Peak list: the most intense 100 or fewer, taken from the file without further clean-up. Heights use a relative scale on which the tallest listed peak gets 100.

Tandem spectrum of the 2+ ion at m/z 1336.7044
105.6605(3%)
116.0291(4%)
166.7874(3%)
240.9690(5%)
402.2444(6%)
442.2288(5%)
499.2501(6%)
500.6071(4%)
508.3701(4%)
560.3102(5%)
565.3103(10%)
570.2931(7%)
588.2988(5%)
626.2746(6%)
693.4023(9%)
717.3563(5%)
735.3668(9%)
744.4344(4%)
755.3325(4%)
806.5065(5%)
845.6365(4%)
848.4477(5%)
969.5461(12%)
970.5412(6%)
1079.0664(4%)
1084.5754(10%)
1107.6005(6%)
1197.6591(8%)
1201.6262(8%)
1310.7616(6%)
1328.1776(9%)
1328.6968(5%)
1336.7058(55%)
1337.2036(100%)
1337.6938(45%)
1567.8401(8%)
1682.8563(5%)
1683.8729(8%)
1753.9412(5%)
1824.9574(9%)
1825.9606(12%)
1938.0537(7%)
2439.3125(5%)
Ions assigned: 1825.9606 y15 M+1 | 969.5461 y7 | 1084.5754 y8 | 565.3103 y4 | 693.4023 y5 | 735.3668 b8 | 1824.9574 y15 | 1328.1776 precursor-NH3 2+ | 1567.8401 y12 | 1683.8729 y13 M+1 | 1197.6591 y9 | 1938.0537 y16 | 570.2931 b7-H2O | 970.5412 y7 M+1 | 402.2444 y3 | 1310.7616 y10 | 499.2501 b6-H2O | 717.3563 b8-H2O | 588.2988 b7 | 442.2288 b5-H2O | 1682.8563 y13 | 848.4477 b9
Best hit: SLASTGAFIAADQEIIDYLKYNLR
ID confidence: confident, 99%
Modified residues: none | Chemical formula: C121H190N30O38 | Theoretical neutral mass: 2671.3857 Da | Share of listed intensity explained: 36% | Neutral mass: 2671.394 Da

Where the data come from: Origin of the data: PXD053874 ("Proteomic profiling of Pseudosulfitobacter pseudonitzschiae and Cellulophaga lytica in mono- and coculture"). The study covers Cellulophaga lytica and Pseudosulfitobacter pseudonitzschiae. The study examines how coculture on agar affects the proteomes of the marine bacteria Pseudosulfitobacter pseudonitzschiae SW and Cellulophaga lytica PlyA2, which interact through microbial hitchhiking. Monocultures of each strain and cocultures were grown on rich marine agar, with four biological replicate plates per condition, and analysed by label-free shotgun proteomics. Experimental condition: material: cells from agar colonies; medium: RMAR agar (1.2% agar). The enzyme used for digestion was trypsin. Fragmentation by HCD; spectra measured on Orbitrap Exploris 480.